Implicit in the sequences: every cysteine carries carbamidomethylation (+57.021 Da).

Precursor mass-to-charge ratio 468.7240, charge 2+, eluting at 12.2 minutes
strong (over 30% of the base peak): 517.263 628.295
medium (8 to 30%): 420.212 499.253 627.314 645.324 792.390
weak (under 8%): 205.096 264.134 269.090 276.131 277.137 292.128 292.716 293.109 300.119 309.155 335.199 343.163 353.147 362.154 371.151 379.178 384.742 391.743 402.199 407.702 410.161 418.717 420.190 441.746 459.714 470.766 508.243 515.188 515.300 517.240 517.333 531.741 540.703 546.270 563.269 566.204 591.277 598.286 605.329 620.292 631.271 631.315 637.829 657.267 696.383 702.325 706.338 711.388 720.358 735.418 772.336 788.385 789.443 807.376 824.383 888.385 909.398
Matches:
  SGFQPSDAK, 98%
Modifications: none
Molecular formula: C40H61N11O15
Cleavages seen: 4 of 8
Termini: one end was not made by the enzyme
Order not fixed by the main ion series: S1-G2, S6-K9
Assigned peaks:
420.212  y4
517.263  y5
645.324  y6
792.390  y7
292.128  b3
420.190  b4
517.240  b5
402.199  y4-18
499.253  y5-18
627.314  y6-18
628.295  y6-17
772.336  b8-18
264.134  a3
459.714  p-18^2
205.096  int GF
300.119  int PSD

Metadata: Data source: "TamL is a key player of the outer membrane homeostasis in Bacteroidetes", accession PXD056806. The material is from Flavobacterium johnsoniae. Sample conditions: medium: CYE medium. Enzymatic digestion was performed using trypsin. Instrument: timsTOF Pro.